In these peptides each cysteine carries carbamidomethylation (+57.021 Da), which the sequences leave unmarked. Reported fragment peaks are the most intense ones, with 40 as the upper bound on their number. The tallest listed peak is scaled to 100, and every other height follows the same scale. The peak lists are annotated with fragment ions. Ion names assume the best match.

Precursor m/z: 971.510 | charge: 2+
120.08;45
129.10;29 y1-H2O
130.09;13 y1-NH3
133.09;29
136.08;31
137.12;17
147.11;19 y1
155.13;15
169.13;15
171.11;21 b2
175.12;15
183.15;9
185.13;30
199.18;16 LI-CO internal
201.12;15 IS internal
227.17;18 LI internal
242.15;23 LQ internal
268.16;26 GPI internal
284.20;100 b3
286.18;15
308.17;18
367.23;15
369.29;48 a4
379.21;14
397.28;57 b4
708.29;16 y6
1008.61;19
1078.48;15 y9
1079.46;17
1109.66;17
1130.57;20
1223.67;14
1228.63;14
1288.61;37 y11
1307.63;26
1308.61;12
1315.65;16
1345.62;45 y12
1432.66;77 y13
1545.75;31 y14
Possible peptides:
1) LGLIISGPILQEGMDEEK (confidence 0.99)
Chemical formula: C85H144N20O29S
Matched intensity: 59%
Cleavages seen: 9 of 17
Source protein: Rho GTPase-activating protein 7 (DLC1, Q96QB1)
Position in protein: 690-707
Species: Homo sapiens
Stretches of unproven order: L1-G2, P8-I9, L10-E12, G13-E17

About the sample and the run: The sample was obtained from Homo sapiens. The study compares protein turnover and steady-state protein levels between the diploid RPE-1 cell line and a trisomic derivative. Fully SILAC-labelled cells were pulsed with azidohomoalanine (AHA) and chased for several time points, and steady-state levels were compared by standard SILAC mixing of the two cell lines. The sample: material: cells. Proteins were subjected to digestion with trypsin. Fragmentation was done with HCD.